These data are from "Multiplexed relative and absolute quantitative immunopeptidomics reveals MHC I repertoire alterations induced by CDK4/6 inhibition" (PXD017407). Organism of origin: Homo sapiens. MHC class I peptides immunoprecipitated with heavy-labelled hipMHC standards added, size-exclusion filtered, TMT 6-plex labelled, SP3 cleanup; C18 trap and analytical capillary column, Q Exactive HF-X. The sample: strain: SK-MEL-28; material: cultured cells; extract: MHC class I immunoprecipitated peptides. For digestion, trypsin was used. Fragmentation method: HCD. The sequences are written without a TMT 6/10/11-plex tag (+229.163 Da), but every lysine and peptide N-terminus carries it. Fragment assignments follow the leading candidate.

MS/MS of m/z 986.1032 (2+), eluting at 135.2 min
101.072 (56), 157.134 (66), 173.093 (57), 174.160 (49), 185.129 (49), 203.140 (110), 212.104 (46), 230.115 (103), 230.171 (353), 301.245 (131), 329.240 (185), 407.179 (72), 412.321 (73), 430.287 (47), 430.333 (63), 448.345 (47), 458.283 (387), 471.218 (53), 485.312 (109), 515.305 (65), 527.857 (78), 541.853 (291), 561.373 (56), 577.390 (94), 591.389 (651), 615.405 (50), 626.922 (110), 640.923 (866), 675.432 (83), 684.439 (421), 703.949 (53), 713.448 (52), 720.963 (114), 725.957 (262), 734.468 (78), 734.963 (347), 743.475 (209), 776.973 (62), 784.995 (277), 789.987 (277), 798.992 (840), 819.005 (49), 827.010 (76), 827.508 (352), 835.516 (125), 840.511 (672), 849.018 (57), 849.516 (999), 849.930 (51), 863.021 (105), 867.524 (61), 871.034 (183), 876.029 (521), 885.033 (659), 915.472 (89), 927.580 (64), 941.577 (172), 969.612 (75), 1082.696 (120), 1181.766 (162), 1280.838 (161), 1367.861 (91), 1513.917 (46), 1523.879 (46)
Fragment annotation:
mz,ion
101.072,imm. Q
173.093,internal TA
185.129,y2-H2O
203.140,y2
212.104,internal TQ-H2O
230.115,internal TQ
230.171,intact tag
301.245,a1
329.240,b1
430.287,a2
458.283,b2
515.305,b3
591.389,b7²⁺
640.923,b8²⁺
675.432,b9-H2O²⁺
684.439,b9²⁺
725.957,b10-H2O²⁺
734.963,b10²⁺
789.987,b11-H2O²⁺
798.992,b11²⁺
840.511,b12-H2O²⁺
849.516,b12²⁺
876.029,b13-H2O²⁺
885.033,b13²⁺
941.577,b14²⁺
969.612,b5
1082.696,b6
1181.766,b7
1280.838,b8
1367.861,b9
1513.917,y13
Candidate sequences:
1. VEGPKLVVSTQTALA: firm
PTMs: only the fixed ones
Molecular formula: C83[13C]8H157N19[15N]2O26
Precursor error: +5.1 ppm
Intensity explained: 73%
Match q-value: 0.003
From protein: Albumin (ALB, P02769)
Location: 593-607
Protein's organism: Bos taurus
Peptide ends: one end was not made by the enzyme
Residues the ladder does not order: P4-K5